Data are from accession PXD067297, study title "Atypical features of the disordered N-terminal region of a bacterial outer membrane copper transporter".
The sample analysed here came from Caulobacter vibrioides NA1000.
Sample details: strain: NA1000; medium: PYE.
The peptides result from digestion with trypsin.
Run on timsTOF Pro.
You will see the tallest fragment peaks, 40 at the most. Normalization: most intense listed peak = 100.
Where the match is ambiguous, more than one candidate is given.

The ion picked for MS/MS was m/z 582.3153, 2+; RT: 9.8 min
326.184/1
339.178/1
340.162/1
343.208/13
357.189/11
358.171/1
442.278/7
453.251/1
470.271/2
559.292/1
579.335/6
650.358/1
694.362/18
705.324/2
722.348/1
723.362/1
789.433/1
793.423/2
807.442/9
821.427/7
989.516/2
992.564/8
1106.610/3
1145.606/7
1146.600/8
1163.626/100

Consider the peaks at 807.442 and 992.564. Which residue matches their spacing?
The step is 185.122; lysine (K) with carbamidomethylation has residue mass 185.116 and matches it.

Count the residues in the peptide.
It has 10 residues.

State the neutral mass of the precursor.
1162.616 Da = 2 × (m/z − 1.00728).

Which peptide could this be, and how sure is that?
GNK(cam)IDHVPAR
ID confidence: 0.90
Alternatives: none

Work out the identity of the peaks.
mz,ion
326.18,y3-NH3
339.18,b3-H2O
340.16,b3-NH3
343.21,y3
357.19,b3
442.28,y4
470.27,b4
579.34,y5
694.36,y6
705.32,b6-NH3
789.43,y7-H2O
807.44,y7
821.43,b7
989.52,b9
992.56,y8
1106.61,y9
1163.63,precursor